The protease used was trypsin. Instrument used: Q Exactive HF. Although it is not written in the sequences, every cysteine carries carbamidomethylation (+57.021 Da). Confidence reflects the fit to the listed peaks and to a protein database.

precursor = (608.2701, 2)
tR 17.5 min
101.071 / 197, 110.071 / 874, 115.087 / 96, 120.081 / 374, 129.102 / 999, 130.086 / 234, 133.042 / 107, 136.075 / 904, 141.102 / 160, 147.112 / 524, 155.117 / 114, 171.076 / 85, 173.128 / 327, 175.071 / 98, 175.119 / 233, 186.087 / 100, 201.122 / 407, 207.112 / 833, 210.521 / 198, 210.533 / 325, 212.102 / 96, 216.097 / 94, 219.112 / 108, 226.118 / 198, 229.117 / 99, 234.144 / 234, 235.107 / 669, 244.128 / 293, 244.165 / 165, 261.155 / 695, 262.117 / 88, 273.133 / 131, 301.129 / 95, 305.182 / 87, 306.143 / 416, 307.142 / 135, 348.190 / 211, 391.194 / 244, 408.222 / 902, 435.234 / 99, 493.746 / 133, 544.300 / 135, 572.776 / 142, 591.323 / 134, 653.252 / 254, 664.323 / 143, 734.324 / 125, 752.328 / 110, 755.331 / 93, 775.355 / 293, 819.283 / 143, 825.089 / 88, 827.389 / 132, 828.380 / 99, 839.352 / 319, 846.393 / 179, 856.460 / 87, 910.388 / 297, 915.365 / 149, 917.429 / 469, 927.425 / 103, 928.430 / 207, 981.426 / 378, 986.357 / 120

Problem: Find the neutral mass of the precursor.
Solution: Neutral mass: 1214.526 Da; formula: (m/z − 1.00728) × 2.

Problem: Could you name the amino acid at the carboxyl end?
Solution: That is arginine (R).

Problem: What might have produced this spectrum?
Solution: AYAASVM(+15.99)DESR (99%)

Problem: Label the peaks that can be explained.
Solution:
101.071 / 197 [?], 110.071 / 874 [?], 115.087 / 96 [?], 120.081 / 374 [?], 129.102 / 999 [?], 130.086 / 234 [?], 133.042 / 107 [?], 136.075 / 904 [imm(Y)], 141.102 / 160 [?], 147.112 / 524 [?], 155.117 / 114 [?], 171.076 / 85 [?], 173.128 / 327 [?], 175.071 / 98 [?], 175.119 / 233 [y1+], 186.087 / 100 [?], 201.122 / 407 [?], 207.112 / 833 [a2+], 210.521 / 198 [?], 210.533 / 325 [?], 212.102 / 96 [?], 216.097 / 94 [?], 219.112 / 108 [?], 226.118 / 198 [?], 229.117 / 99 [?], 234.144 / 234 [?], 235.107 / 669 [b2+], 244.128 / 293 [?], 244.165 / 165 [?], 261.155 / 695 [?], 262.117 / 88 [?], 273.133 / 131 [?], 301.129 / 95 [?], 305.182 / 87 [?], 306.143 / 416 [b3+], 307.142 / 135 [?], 348.190 / 211 [?], 391.194 / 244 [y3+], 408.222 / 902 [?], 435.234 / 99 [?], 493.746 / 133 [?], 544.300 / 135 [?], 572.776 / 142 [?], 591.323 / 134 [?], 653.252 / 254 [y5+], 664.323 / 143 [?], 734.324 / 125 [?], 752.328 / 110 [y6+], 755.331 / 93 [?], 775.355 / 293 [y7-CH4SO+], 819.283 / 143 [?], 825.089 / 88 [?], 827.389 / 132 [?], 828.380 / 99 [?], 839.352 / 319 [y7+], 846.393 / 179 [y8-CH4SO+], 856.460 / 87 [?], 910.388 / 297 [y8+], 915.365 / 149 [?], 917.429 / 469 [y9-CH4SO+], 927.425 / 103 [?], 928.430 / 207 [?], 981.426 / 378 [y9+], 986.357 / 120 [?]